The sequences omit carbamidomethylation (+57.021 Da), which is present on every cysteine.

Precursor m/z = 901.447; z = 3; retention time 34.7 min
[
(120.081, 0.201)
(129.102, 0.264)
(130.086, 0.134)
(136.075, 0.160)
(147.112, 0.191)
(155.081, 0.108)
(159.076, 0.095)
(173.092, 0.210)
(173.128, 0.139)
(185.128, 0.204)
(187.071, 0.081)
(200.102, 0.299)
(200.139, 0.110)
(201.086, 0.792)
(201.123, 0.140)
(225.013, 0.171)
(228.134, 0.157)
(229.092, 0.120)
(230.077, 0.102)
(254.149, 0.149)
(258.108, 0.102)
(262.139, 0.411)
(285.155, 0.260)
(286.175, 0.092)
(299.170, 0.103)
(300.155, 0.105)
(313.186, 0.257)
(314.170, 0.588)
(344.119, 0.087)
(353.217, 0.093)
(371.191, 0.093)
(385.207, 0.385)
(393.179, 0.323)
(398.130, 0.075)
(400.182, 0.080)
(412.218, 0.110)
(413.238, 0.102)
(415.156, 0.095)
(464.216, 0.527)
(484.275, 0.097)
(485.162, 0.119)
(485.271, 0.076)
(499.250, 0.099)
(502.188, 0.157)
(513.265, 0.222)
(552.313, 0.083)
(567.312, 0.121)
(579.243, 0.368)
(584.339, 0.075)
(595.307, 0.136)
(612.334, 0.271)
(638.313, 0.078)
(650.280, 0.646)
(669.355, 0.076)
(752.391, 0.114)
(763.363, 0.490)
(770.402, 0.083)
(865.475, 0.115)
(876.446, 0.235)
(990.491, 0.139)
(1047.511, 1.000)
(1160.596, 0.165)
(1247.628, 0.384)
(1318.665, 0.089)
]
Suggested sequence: AEIAQVGTISANNDASIGNLLADAMDK
Chance of being right: 99%
Molecular formula: C112H188N32O43S
Calculated mass: 2701.3229 Da
Share of listed intensity explained: 86%
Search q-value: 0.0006
Source protein: Chaperonin GroEL (groEL, Q1PY41)
Position in protein: 142-168
Neutral mass: 2701.319 Da
Order not shown by the fragments: A1-E2, I9-D14
Peaks accounted for:
[
(120.081, 0.201) = n/a
(129.102, 0.264) = y1-H2O
(130.086, 0.134) = y1-NH3
(136.075, 0.160) = n/a
(147.112, 0.191) = y1
(155.081, 0.108) = n/a
(159.076, 0.095) = internal-GT
(173.092, 0.210) = a2
(173.128, 0.139) = internal-IS-CO
(185.128, 0.204) = internal-IA
(187.071, 0.081) = internal-DA
(200.102, 0.299) = internal-AQ
(200.139, 0.110) = internal-QV-CO
(201.086, 0.792) = b2
(201.123, 0.140) = internal-IS
(225.013, 0.171) = n/a
(228.134, 0.157) = internal-QV
(229.092, 0.120) = internal-NN
(230.077, 0.102) = internal-ND
(254.149, 0.149) = n/a
(258.108, 0.102) = internal-ADA
(262.139, 0.411) = y2
(285.155, 0.260) = internal-QVG
(286.175, 0.092) = a3
(299.170, 0.103) = internal-AQV
(300.155, 0.105) = internal-LAD
(313.186, 0.257) = internal-IAQ
(314.170, 0.588) = b3
(344.119, 0.087) = internal-NND
(353.217, 0.093) = n/a
(371.191, 0.093) = internal-LADA
(385.207, 0.385) = b4
(393.179, 0.323) = y3
(398.130, 0.075) = n/a
(400.182, 0.080) = n/a
(412.218, 0.110) = n/a
(413.238, 0.102) = internal-LLAD
(415.156, 0.095) = internal-ANND
(464.216, 0.527) = y4
(484.275, 0.097) = n/a
(485.162, 0.119) = n/a
(485.271, 0.076) = a5
(499.250, 0.099) = n/a
(502.188, 0.157) = n/a
(513.265, 0.222) = b5
(552.313, 0.083) = n/a
(567.312, 0.121) = n/a
(579.243, 0.368) = y5
(584.339, 0.075) = a6
(595.307, 0.136) = b6-NH3
(612.334, 0.271) = b6
(638.313, 0.078) = n/a
(650.280, 0.646) = y6
(669.355, 0.076) = b7
(752.391, 0.114) = b8-H2O
(763.363, 0.490) = y7
(770.402, 0.083) = b8
(865.475, 0.115) = b9-H2O
(876.446, 0.235) = y8
(990.491, 0.139) = y9
(1047.511, 1.000) = y10
(1160.596, 0.165) = y11
(1247.628, 0.384) = y12
(1318.665, 0.089) = y13
]

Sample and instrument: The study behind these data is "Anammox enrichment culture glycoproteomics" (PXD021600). The study's record names Candidatus Kuenenia stuttgartensis and Candidatus Brocadia sapporoensis. Digestion of the proteins employed trypsin. The instrument in this experiment was Q Exactive; ions were fragmented by HCD.